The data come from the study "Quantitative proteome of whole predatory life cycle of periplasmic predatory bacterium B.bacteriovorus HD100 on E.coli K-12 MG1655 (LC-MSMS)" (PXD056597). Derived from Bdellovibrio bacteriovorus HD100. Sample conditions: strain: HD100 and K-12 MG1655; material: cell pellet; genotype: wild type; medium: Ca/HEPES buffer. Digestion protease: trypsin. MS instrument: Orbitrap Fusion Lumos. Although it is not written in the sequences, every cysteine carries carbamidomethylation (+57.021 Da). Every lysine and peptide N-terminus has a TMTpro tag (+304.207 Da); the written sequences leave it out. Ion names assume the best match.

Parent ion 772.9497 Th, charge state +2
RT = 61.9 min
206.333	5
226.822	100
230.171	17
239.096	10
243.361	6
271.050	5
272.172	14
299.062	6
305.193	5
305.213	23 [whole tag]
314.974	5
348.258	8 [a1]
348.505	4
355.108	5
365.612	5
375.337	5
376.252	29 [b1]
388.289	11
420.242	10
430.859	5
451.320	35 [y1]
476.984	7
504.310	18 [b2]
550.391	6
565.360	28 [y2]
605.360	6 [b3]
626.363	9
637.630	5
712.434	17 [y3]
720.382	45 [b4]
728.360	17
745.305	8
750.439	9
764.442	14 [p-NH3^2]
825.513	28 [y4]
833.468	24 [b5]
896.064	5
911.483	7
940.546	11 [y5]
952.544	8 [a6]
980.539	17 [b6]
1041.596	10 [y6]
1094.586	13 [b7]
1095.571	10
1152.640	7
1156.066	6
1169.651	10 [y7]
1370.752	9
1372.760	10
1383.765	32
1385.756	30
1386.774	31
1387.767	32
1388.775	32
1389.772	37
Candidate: AQTDLFNK (99%)
PTMs: only the fixed ones
Chemical formula: C57[13C]14H115N13[15N]4O20
Precursor error: -0.4 ppm
Matched intensity: 40%
Bond coverage: 7 of 7
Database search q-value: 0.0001
Protein: Uncharacterized protein (Bd1797, Q6MM47)
Species: Bdellovibrio bacteriovorus
Observed mass: 1543.885 Da